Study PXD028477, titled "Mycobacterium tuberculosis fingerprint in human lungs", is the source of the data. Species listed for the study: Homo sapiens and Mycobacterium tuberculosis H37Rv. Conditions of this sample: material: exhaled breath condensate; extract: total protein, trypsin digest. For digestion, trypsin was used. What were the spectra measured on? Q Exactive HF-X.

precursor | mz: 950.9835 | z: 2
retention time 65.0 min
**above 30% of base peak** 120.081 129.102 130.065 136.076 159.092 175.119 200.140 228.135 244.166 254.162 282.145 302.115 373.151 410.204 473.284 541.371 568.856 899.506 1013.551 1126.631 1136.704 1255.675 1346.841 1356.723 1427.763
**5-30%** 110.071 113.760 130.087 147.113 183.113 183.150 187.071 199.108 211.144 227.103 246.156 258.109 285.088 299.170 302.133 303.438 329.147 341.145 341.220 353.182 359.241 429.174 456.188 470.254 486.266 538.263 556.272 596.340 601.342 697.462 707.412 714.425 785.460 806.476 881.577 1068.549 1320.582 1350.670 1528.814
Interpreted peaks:
175.119  y(1)
246.156  y(2)
359.241  y(3)
473.284  y(4)
601.342  y(5)
714.425  y(6)
785.460  y(7)
899.506  y(8)
1013.551  y(9)
1126.631  y(10)
1255.675  y(11)
1356.723  y(12)
1427.763  y(13)
1528.814  y(14)
302.115  b(2)
373.151  b(3)
456.188  b(4)-H2O
302.133  int ATE
159.092  imm. W
Top candidate: WDATATELNNALQNLAR [0.99]
Formula: C81H129N25O28 | Monoisotopic mass: 1899.9439 Da | Mass error: +4.5 ppm | Cleavages seen: 15 of 16 | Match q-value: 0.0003 | Source protein: 6 kDa early secretory antigenic target (esxA, P9WNK7) | Organism: Mycobacterium tuberculosis | Residues whose order the peaks leave open: W1-D2
Another precursor seems to contribute: QVAAGEPLPSALAGVPLALK (2+, m/z 951.56): y(1) 147.113, b(2) 228.135, b(3) 299.170, y(5) 541.371, b(6) 556.272, y(7) 697.462, y(9) 881.577, y(12) 1136.704, y(14) 1346.841